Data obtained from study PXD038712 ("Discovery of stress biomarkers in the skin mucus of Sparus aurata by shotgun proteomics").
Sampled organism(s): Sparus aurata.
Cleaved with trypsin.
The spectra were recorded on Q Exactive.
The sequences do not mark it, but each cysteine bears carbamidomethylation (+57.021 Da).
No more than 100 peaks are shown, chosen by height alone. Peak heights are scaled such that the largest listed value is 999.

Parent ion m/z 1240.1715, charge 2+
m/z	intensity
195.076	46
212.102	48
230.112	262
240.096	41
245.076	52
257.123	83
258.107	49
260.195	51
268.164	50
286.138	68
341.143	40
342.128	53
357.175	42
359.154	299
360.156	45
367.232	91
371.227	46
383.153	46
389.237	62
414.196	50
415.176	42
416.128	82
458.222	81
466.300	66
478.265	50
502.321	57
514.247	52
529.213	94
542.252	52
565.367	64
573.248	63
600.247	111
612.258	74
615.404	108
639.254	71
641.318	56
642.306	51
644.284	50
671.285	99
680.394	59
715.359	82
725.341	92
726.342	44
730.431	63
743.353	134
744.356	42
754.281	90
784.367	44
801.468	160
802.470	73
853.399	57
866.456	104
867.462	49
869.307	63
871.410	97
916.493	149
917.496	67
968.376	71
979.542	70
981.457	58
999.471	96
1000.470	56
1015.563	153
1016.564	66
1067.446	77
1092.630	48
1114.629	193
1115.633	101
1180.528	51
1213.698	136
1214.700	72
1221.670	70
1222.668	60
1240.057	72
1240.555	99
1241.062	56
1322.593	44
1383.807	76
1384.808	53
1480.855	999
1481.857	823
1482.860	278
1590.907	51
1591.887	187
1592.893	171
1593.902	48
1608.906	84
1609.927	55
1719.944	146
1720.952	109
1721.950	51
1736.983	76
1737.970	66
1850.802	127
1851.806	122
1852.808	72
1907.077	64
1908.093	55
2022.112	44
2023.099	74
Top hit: TQEVDGLQQPGLVVVDADLLELK
Chance of being right: 99%
Formula: C109H183N27O38 | Calculated monoisotopic mass: 2478.3217 Da | Cleavages seen: 18 of 22 | Organism: Sparus aurata | Precursor neutral mass: 2478.328 Da | Residues the ladder does not order: T1-Q2, G6-L7, G11-L12, L22-K23
Assignments:
- y14, 1480.86
- y14 13C, 1481.86
- b3, 359.15
- y14 13C2, 1482.86
- b2, 230.11
- y10, 1114.63
- y15-NH3, 1591.89
- y15-NH3 13C, 1592.89
- y7, 801.47
- y9, 1015.56
- y8, 916.49
- y16-NH3, 1719.94
- y11, 1213.70
- b7, 743.35
- y16-NH3 13C, 1720.95
- y5, 615.40
- y10 13C, 1115.63
- b8, 871.41
- b9, 999.47
- b7-H2O, 725.34
- int(PGLV), 367.23
- y15, 1608.91
- int(QQ), 257.12
- a7, 715.36
- b4, 458.22
- y16, 1736.98
- y13, 1383.81
- b6-H2O, 612.26
- y19 13C, 2023.10
- y7 13C, 802.47
- y11 13C, 1214.70
- int(DGL), 286.14
- y8 13C, 917.50
- int(PGLVV), 466.30
- y9 13C, 1016.56
- y18, 1907.08
- int(PGLVVV), 565.37
- b5, 573.25
- y6, 730.43
- y3, 389.24
- b9-H2O, 981.46
- b8-H2O, 853.40
- y4, 502.32
- b9 13C, 1000.47
- y18 13C, 1908.09
- y13 13C, 1384.81
- b3-NH3, 342.13
- y2, 260.20
- y16-NH3 13C2, 1721.95
- y15-H2O, 1590.91
- int(PGL), 268.16
- int(DGLQ), 414.20
- int(QE), 258.11
- b2-H2O, 212.10
- y15-NH3 13C2, 1593.90
- y3-H2O, 371.23
- b3 13C, 360.16
- y19, 2022.11
- b7-H2O 13C, 726.34
- int(QEV), 357.18
- b7 13C, 744.36
- int(QE-H2O), 240.10
- b3-H2O, 341.14